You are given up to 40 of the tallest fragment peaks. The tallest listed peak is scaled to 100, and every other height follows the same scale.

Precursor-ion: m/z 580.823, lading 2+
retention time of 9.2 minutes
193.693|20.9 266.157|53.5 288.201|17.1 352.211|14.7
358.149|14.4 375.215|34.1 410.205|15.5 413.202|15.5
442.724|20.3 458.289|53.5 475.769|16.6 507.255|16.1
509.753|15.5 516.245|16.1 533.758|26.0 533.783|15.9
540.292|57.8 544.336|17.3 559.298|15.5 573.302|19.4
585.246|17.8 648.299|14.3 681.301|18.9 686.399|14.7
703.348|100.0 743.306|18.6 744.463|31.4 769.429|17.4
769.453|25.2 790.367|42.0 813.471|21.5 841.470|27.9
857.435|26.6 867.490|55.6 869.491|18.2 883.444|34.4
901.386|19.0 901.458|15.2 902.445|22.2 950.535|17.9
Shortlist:
  (cam)-HVVFYPTLK (confidence 15%)
  H(cam)VVFYPTLK (confidence 15%)
  something unlisted (confidence 70%)
Localization is not certain.
Matched peaks under the best match: a2 266.157 | b3-H2O 375.215 | int. VFY 410.205 | y4 458.289 | int. VFYP 507.255 | b4 540.292 | b5 703.348 | y7 867.490 | b7-H2O 883.444 | b7 901.458

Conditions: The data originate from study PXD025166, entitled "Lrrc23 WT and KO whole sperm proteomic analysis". The biological material was derived from Mus musculus. Sample details: material: sperm; genotype: wild type; extract: urea lysate, trypsin digest. Digestion was done with trypsin. Instrument | timsTOF Pro.